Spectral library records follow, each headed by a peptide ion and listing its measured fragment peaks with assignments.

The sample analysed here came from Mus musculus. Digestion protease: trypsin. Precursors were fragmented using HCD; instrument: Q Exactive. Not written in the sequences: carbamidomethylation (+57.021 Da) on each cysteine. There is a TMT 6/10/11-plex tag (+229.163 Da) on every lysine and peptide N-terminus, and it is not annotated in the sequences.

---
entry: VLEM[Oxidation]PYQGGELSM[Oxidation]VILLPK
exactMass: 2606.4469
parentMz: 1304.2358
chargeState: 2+
peaks:
  - x: 473.329
    rel: 100
    assignment: "y_2"
  - x: 230.171
    rel: 52
    assignment: "tag ion"
  - x: 571.366
    rel: 35
    assignment: "b_3"
  - x: 329.239
    rel: 24
    assignment: "b_1"
  - x: 376.276
    rel: 22
    assignment: "y_1"
  - x: 442.323
    rel: 17
    assignment: "b_2"
  - x: 301.244
    rel: 15
    assignment: "a_1"
  - x: 654.403
    rel: 14
    assignment: "b_4-64"
  - x: 718.402
    rel: 14
    assignment: "b_4"
  - x: 586.414
    rel: 12
    assignment: "y_3"
  - x: 543.372
    rel: 6
    assignment: "a_3"
  - x: 188.160
    rel: 5
  - x: 914.519
    rel: 5
    assignment: "b_6-64"
  - x: 699.499
    rel: 5
    assignment: "y_4"
  - x: 1106.578
    rel: 4
    assignment: "b_7"
  - x: 233.129
    rel: 4
    assignment: "internal PY-28"
  - x: 389.182
    rel: 4
    assignment: "internal PYQ"
  - x: 1042.576
    rel: 4
    assignment: "b_7-64"
  - x: 978.520
    rel: 4
    assignment: "b_6"
  - x: 235.075
    rel: 3
    assignment: "internal SM[Oxidation]"
  - x: 632.268
    rel: 3
    assignment: "internal PYQGGE"
  - x: 582.302
    rel: 3
  - x: 372.153
    rel: 3
    assignment: "internal QGGE"
  - x: 176.160
    rel: 3
  - x: 1286.667
    rel: 3
    assignment: "b_10-64 iso1"
  - x: 568.403
    rel: 3
    assignment: "y_3-18"
  - x: 1287.652
    rel: 3
  - x: 886.526
    rel: 2
  - x: 414.328
    rel: 2
    assignment: "a_2"
  - x: 472.326
    rel: 2
  - x: 1285.666
    rel: 2
    assignment: "b_10-64"
  - x: 643.334
    rel: 2
  - x: 244.093
    rel: 2
    assignment: "internal GGE"
  - x: 812.586
    rel: 2
    assignment: "y_5"
  - x: 675.337
    rel: 2
  - x: 475.764
    rel: 2
  - x: 328.255
    rel: 2
  - x: 187.072
    rel: 2
    assignment: "internal GE"
  - x: 316.202
    rel: 2
  - x: 455.318
    rel: 2
    assignment: "y_2-18"
  - x: 553.792
    rel: 2
  - x: 261.124
    rel: 2
    assignment: "internal PY"
  - x: 357.177
    rel: 2
    assignment: "internal GGEL"
  - x: 175.157
    rel: 2
  - x: 136.076
    rel: 2
    assignment: "imm(Y)"
  - x: 334.143
    rel: 2
    assignment: "internal SM[Oxidation]V"
  - x: 243.134
    rel: 2
    assignment: "internal LE"
  - x: 550.305
    rel: 2
  - x: 313.244
    rel: 1
  - x: 447.228
    rel: 1
    assignment: "internal LSM[Oxidation]V"
  - x: 1399.748
    rel: 1
  - x: 175.119
    rel: 1
  - x: 1349.660
    rel: 1
    assignment: "b_10"
  - x: 173.150
    rel: 1
  - x: 219.116
    rel: 1
  - x: 298.176
    rel: 1
  - x: 1398.733
    rel: 1
  - x: 386.259
    rel: 1
  - x: 229.167
    rel: 1
  - x: 186.153
    rel: 1
  - x: 1156.618
    rel: 1
    assignment: "b_9-64"
  - x: 489.764
    rel: 1
  - x: 155.118
    rel: 1
  - x: 626.409
    rel: 1
Assignment confidence: confident, 99%

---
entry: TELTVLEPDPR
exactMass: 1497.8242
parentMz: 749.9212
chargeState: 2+
peaks:
  - x: 272.172
    rel: 100
    assignment: "y_2"
  - x: 175.119
    rel: 35
    assignment: "y_1"
  - x: 674.393
    rel: 12
    assignment: "b_4"
  - x: 460.261
    rel: 10
    assignment: "b_2"
  - x: 255.145
    rel: 9
    assignment: "y_2-17"
  - x: 230.170
    rel: 8
    assignment: "tag ion"
  - x: 773.461
    rel: 8
    assignment: "b_5"
  - x: 573.345
    rel: 7
    assignment: "b_3"
  - x: 886.545
    rel: 6
    assignment: "b_6"
  - x: 254.161
    rel: 6
    assignment: "y_2-18"
  - x: 158.092
    rel: 6
    assignment: "y_1-17"
  - x: 140.082
    rel: 4
  - x: 656.381
    rel: 4
    assignment: "b_4-18"
  - x: 1015.587
    rel: 4
    assignment: "b_7"
  - x: 755.451
    rel: 4
    assignment: "b_5-18"
  - x: 331.218
    rel: 4
    assignment: "b_1"
  - x: 112.087
    rel: 3
    assignment: "imm(R-17)"
  - x: 116.071
    rel: 3
  - x: 630.364
    rel: 3
  - x: 115.087
    rel: 3
  - x: 157.108
    rel: 3
    assignment: "y_1-18"
  - x: 195.113
    rel: 2
  - x: 213.123
    rel: 2
  - x: 376.276
    rel: 2
  - x: 545.349
    rel: 2
    assignment: "a_3"
  - x: 745.465
    rel: 2
    assignment: "a_5"
  - x: 432.266
    rel: 2
    assignment: "a_2"
  - x: 303.223
    rel: 2
    assignment: "a_1"
  - x: 1227.670
    rel: 2
    assignment: "b_9"
  - x: 212.139
    rel: 1
  - x: 194.129
    rel: 1
  - x: 176.160
    rel: 1
  - x: 378.107
    rel: 1
  - x: 646.397
    rel: 1
    assignment: "a_4"
  - x: 188.160
    rel: 1
  - x: 120.081
    rel: 1
Assignment confidence: confident, 99%